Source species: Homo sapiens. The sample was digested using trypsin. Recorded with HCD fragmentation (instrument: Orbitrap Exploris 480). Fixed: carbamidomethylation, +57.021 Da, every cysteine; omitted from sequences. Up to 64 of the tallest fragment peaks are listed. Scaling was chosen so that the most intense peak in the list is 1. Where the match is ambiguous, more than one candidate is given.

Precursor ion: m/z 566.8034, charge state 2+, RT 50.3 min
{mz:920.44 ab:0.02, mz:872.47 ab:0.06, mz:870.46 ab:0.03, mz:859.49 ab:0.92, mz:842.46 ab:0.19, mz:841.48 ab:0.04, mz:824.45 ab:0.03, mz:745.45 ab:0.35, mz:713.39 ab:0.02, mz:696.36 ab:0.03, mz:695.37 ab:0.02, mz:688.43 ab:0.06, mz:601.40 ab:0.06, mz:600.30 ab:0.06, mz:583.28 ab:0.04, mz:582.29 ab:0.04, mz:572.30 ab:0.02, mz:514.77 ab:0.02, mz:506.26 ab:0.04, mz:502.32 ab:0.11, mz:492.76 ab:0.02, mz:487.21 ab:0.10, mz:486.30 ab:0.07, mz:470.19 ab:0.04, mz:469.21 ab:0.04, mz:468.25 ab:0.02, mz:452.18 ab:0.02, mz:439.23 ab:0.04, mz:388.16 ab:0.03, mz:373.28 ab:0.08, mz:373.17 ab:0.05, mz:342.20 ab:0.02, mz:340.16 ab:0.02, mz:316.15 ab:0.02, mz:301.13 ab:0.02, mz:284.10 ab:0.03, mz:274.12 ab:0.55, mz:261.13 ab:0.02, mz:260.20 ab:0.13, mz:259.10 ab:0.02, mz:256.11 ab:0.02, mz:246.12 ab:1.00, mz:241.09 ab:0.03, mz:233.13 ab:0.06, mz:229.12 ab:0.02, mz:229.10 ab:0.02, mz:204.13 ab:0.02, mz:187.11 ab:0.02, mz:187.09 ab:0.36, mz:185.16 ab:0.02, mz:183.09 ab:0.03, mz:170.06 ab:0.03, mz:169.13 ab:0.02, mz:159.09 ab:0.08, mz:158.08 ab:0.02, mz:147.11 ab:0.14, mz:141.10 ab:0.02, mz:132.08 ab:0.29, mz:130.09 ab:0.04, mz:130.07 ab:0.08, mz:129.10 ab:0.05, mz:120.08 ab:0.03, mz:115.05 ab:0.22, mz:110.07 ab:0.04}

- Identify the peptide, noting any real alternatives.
  SWNGSVEILK
Match probability: 99%
Not ruled out: n/a

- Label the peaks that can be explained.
  147.11 y(1)
260.20 y(2)
373.28 y(3)
502.32 y(4)
601.40 y(5)
688.43 y(6)
745.45 y(7)
859.49 y(8)
274.12 b(2)
388.16 b(3)
129.10 y(1)-H2O
130.09 y(1)-NH3
841.48 y(8)-H2O
842.46 y(8)-NH3
514.77 y(9)-NH3++
256.11 b(2)-H2O
246.12 a(2)
187.11 internal SV
229.12 internal VE
241.09 internal NGS-H2O
259.10 internal NGS
301.13 internal WN
316.15 internal SVE
342.20 internal VEI
373.17 internal GSVE
159.09 immonium W

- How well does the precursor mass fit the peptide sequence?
  Theoretical m/z = 566.8035, thus error = -0.2 ppm.

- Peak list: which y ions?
  y1, y2, y3, y4, y5, y6, y7 and y8.

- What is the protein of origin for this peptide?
  Protein-glutamine gamma-glutamyltransferase E (TGM3, Q08188), residues 249 to 258.

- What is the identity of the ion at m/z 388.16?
  You are looking at b(3) at m/z 388.16, which corresponds to the first 3 residues (SWN), charge 1+.